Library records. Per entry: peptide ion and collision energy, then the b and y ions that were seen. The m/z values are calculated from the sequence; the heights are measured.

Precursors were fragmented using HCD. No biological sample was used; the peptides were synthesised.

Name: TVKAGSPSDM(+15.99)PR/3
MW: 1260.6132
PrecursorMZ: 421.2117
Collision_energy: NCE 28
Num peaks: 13
175.119 7 y1+
201.123 22 b2+
272.172 26 y2+
321.184 12 b7++
359.663 100 y6++
419.207 26 y3+
531.256 46 y10++
534.234 51 y4+
544.309 49 b6+
580.790 12 y11++
621.266 73 y5+
718.319 26 y6+
933.409 10 y9+

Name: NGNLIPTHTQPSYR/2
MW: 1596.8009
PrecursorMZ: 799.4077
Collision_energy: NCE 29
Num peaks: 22
172.072 4 b2+
175.119 2 y1+
286.115 15 b3+
399.199 40 b4+
444.720 2 y7++
512.283 10 b5+
522.267 6 y4+
543.770 17 y9++
600.312 5 y10++
650.326 2 y5+
656.854 2 y11++
713.875 2 y12++
742.386 2 y13++
751.373 4 y6+
847.442 1 b8+
888.432 4 y7+
948.490 1 b9+
989.480 2 y8+
1076.548 2 b10+
1086.533 100 y9+
1199.617 8 y10+
1312.701 2 y11+

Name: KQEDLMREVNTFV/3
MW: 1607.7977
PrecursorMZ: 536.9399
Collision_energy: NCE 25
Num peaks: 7
118.086 32 y1+
265.155 9 y2+
501.230 1 b4+
565.287 5 b9++
622.309 22 b10++
672.832 100 b11++
746.367 51 b12++

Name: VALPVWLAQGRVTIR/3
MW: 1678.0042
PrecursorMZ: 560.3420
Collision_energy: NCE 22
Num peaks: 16
171.113 18 b2+
175.119 1 y1+
284.197 12 b3+
351.224 1 y6++
381.250 1 b4+
415.254 1 y7++
450.772 1 y8++
480.318 1 b5+
507.314 3 y9++
600.354 8 y10++
649.888 4 y11++
666.397 1 b6+
698.415 100 y12++
754.957 15 y13++
779.481 1 b7+
790.475 7 y14++

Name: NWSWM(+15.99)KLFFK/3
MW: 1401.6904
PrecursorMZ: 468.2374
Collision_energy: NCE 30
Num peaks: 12
147.113 32 y1+
294.181 30 y2+
301.130 8 b2+
415.236 19 y6++
441.250 35 y3+
508.275 22 y7++
551.791 100 y8++
554.334 24 y4+
644.831 9 y9++
682.429 19 y5+
829.464 26 y6+
1015.543 3 y7+

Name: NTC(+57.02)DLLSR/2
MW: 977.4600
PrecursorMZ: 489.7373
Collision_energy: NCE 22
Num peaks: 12
175.119 4 y1+
216.098 41 b2+
262.151 19 y2+
375.235 22 y3+
376.129 4 b3+
382.192 12 y6++
432.716 35 y7++
488.319 18 y4+
491.155 7 b4+
603.346 42 y5+
763.377 100 y6+
864.424 4 y7+

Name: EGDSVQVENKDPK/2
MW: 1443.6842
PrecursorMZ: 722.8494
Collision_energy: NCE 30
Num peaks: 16
147.113 4 y1+
187.071 1 b2+
244.166 100 y2+
302.098 2 b3+
389.130 4 b4+
488.199 3 b5+
572.304 5 y10++
601.330 3 y5+
616.257 3 b6+
658.328 3 y12++
715.326 3 b7+
730.373 9 y6+
829.441 9 y7+
957.500 14 y8+
1056.568 4 y9+
1201.533 50 b11+